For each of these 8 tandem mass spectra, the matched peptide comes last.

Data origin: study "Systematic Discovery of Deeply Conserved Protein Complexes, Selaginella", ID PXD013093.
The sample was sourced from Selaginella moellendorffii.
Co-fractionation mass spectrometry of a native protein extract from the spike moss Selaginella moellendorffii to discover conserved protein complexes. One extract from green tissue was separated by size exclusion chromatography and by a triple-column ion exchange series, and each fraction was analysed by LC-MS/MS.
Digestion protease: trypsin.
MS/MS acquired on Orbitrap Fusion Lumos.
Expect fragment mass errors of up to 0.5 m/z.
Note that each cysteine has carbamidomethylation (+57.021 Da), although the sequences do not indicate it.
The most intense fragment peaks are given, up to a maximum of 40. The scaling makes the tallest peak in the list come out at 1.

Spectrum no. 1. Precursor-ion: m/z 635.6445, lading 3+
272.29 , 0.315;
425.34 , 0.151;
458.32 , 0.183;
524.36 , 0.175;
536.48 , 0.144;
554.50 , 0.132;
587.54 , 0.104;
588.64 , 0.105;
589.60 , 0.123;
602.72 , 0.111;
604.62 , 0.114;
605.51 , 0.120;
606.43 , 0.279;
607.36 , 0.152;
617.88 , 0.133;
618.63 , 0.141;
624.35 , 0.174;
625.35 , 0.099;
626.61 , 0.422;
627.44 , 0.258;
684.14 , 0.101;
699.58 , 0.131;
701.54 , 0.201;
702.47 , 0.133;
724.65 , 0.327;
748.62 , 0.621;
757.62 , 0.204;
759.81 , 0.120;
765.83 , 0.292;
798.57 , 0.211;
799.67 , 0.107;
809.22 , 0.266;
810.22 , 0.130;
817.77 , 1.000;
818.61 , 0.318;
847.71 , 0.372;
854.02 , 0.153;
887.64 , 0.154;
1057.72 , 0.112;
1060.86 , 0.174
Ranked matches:
* KFFIYVQDYNEADPR (0.99)
PTMs: none
Mass error: +0.6 ppm
Explained intensity: 32%
Order not shown by the fragments: K1-I4, Q7-Y9, N10-E11, A12-D13, P14-R15
Peaks accounted for:
y2+: 272.29
y4+: 458.32
y6+: 701.54
y9++: 554.50
b4+: 536.48
b5+: 699.58
b6+: 798.57
b11++: 724.65
b13++: 817.77
b6+ 13C: 799.67

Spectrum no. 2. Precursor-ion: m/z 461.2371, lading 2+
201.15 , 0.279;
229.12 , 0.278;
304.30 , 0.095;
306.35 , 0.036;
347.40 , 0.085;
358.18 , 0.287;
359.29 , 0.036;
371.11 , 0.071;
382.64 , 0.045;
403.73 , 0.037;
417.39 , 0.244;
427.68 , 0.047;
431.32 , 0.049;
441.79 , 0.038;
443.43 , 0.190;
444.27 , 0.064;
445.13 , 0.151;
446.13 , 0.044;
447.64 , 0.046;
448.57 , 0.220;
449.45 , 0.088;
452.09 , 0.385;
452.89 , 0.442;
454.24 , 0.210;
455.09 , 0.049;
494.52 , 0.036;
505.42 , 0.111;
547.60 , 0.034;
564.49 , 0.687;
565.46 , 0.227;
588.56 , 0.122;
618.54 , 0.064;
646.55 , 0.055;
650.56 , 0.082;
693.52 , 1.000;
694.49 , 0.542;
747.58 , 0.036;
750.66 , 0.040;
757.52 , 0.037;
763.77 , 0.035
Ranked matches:
* DLEFIER (0.99)
PTMs: none
Mass error: -0.8 ppm
Explained intensity: 66%
Order not shown by the fragments: D1-L2
Peaks accounted for:
y2+: 304.30
y3+: 417.39
y4+: 564.49
y5+: 693.52
y5++: 347.40
b2+: 229.12
b3+: 358.18
b4+: 505.42
b5+: 618.54
b6+: 747.58
a2+: 201.15
precursor-H2O++: 452.09
b3+ 13C: 359.29
y4+ 13C: 565.46
y5+ 13C: 694.49

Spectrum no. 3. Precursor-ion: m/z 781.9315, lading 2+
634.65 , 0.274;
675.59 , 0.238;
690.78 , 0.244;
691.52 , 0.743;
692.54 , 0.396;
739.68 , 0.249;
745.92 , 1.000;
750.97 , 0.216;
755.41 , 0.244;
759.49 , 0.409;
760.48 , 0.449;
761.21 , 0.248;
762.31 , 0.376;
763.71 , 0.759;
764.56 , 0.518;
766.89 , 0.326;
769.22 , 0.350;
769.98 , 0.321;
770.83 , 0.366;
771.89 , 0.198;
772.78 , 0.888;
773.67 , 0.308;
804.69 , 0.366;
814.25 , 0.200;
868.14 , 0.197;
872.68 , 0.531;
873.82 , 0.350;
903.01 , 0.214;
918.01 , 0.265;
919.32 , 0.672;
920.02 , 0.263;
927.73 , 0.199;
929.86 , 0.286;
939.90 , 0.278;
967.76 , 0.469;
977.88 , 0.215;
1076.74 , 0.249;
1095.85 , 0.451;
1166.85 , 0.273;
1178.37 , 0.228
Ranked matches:
* GILLAGAYLGTEAASR (0.90)
PTMs: none
Mass error: +1.3 ppm
Explained intensity: 31%
Order not shown by the fragments: G1-L4, G6-A7, T11-R16
Peaks accounted for:
y6+: 634.65
y7+: 691.52
y8+: 804.69
y9+: 967.76
y11+: 1095.85
y12+: 1166.85
b8+: 759.49
b9+: 872.68
b10+: 929.86
y7+ 13C: 692.54
b9+ 13C: 873.82

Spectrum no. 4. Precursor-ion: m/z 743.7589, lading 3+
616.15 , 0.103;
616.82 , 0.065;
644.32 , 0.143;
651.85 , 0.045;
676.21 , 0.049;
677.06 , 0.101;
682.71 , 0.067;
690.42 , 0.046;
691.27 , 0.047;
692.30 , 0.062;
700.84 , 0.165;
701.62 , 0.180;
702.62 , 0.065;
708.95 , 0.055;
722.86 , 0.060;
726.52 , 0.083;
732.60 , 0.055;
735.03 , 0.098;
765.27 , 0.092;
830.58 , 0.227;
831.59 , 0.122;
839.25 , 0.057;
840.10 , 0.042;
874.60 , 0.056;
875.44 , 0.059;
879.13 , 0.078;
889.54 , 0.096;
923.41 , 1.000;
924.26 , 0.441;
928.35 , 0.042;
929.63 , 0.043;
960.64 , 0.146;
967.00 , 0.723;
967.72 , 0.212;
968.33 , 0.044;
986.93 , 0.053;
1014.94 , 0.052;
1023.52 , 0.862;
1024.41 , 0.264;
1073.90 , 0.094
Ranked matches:
* ALLSPAALIAHNAGVEGAVVVEK (0.99)
PTMs: none
Mass error: +0.9 ppm
Explained intensity: 62%
Order not shown by the fragments: A1-L2, A7-I9, A10-G14, A18-V20, V21-K23
Peaks accounted for:
y6+: 644.32
y7+: 701.62
y8+: 830.58
y9+: 929.63
y14++: 690.42
y17++: 839.25
y18++: 874.60
y19++: 923.41
y19+++: 616.15
y20++: 967.00
y21++: 1023.52
b15++: 700.84
b16++: 765.27
b20++: 928.35
y7+ 13C: 702.62
y8+ 13C: 831.59

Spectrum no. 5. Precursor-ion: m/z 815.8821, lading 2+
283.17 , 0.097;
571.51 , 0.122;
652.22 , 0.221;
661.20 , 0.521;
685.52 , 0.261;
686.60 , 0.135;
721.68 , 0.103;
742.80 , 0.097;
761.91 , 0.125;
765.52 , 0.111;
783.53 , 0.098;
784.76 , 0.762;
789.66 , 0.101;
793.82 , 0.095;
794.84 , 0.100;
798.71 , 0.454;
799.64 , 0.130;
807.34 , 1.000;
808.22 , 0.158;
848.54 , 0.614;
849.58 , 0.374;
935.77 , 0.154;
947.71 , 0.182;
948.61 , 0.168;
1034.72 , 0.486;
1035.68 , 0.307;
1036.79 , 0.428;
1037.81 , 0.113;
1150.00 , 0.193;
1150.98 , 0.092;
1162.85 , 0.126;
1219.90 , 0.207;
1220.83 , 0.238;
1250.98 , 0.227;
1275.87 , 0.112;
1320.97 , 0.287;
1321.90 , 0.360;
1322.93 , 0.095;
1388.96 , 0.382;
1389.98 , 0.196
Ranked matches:
* FYTGQSVYNFGYGK (0.99)
PTMs: none
Mass error: +2.0 ppm
Explained intensity: 52%
Order not shown by the fragments: F10-K14
Peaks accounted for:
y5+: 571.51
y6+: 685.52
y7+: 848.54
y8+: 947.71
y9+: 1034.72
y10+: 1162.85
y11+: 1219.90
y12+: 1320.97
y12++: 661.20
y13++: 742.80
b7+: 783.53
y12-H2O++: 652.22
b7-H2O+: 765.52
a2+: 283.17
precursor-H2O++: 807.34
y6+ 13C: 686.60
y7+ 13C: 849.58
y9+ 13C: 1035.68

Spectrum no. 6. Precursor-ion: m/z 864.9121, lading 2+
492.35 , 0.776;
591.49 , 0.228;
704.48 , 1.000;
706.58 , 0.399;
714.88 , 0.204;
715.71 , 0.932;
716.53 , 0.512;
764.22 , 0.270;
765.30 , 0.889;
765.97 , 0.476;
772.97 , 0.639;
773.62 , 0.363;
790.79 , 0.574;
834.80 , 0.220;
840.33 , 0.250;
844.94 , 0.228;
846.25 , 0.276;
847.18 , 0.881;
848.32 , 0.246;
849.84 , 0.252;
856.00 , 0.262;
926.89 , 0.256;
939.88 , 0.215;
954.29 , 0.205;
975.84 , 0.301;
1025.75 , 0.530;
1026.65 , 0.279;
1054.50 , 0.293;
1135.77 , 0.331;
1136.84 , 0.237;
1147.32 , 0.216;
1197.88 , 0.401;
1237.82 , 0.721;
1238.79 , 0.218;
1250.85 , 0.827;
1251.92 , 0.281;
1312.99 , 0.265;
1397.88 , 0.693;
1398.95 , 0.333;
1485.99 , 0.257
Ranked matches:
* ALFFDCDGVLVDTEK (0.99)
PTMs: only the fixed ones
Mass error: +1.2 ppm
Explained intensity: 47%
Order not shown by the fragments: A1-L2, D7-V9, D12-K15
Peaks accounted for:
y4+: 492.35
y5+: 591.49
y6+: 704.48
y9+: 975.84
y10+: 1135.77
y11+: 1250.85
y12+: 1397.88
y13++: 772.97
b9+: 1025.75
b11+: 1237.82
y13-H2O++: 764.22
precursor-H2O++: 856.00
b9+ 13C: 1026.65
y10+ 13C: 1136.84
b11+ 13C: 1238.79
y11+ 13C: 1251.92
y12+ 13C: 1398.95

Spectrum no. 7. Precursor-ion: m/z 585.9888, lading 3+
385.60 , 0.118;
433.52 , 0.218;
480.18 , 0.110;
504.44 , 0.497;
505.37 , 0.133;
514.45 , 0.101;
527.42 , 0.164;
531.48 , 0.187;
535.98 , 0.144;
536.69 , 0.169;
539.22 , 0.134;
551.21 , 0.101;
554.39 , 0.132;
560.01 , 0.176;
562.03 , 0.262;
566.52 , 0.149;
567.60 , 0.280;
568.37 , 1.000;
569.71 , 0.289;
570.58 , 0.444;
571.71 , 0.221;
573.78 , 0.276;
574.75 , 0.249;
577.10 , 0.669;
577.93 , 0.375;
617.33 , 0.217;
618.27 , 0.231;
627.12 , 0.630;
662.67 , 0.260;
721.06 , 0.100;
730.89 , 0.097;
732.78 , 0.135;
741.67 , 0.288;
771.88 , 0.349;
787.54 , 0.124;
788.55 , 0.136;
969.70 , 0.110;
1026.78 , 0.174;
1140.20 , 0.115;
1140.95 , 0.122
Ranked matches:
* DVGTEQLLLGLIAEER (0.90)
PTMs: none
Mass error: +1.8 ppm
Explained intensity: 35%
Order not shown by the fragments: D1-V2, G3-L9, E14-R16
Peaks accounted for:
y3+: 433.52
y4+: 504.44
y5+: 617.33
y7+: 787.54
y14++: 771.88
b9+: 969.70
b10+: 1026.78
b11++: 570.58
b12++: 627.12
b13++: 662.67
b12-H2O++: 618.27
y4+ 13C: 505.37

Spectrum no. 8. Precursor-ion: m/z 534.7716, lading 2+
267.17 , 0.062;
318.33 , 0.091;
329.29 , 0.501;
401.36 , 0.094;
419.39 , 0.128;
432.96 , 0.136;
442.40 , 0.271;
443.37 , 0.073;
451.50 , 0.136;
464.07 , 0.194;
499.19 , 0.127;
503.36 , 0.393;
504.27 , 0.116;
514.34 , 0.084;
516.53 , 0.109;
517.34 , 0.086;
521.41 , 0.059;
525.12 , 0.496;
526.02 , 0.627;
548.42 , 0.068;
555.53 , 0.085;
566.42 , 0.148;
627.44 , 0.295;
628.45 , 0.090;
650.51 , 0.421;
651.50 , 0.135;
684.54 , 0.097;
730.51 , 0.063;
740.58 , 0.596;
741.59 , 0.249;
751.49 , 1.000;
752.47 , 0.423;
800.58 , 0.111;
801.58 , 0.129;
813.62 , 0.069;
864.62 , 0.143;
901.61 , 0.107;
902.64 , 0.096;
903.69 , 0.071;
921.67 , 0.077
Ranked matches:
* FGITFPDSGK (0.99)
PTMs: none
Mass error: -0.1 ppm
Explained intensity: 48%
Order not shown by the fragments: P6-K10
Peaks accounted for:
y5+: 503.36
y6+: 650.51
y7+: 751.49
y8+: 864.62
y8++: 432.96
y9+: 921.67
b3+: 318.33
b4+: 419.39
b5+: 566.42
b4-H2O+: 401.36
b5-H2O+: 548.42
precursor-H2O++: 526.02
y5+ 13C: 504.27
y6+ 13C: 651.50
y7+ 13C: 752.47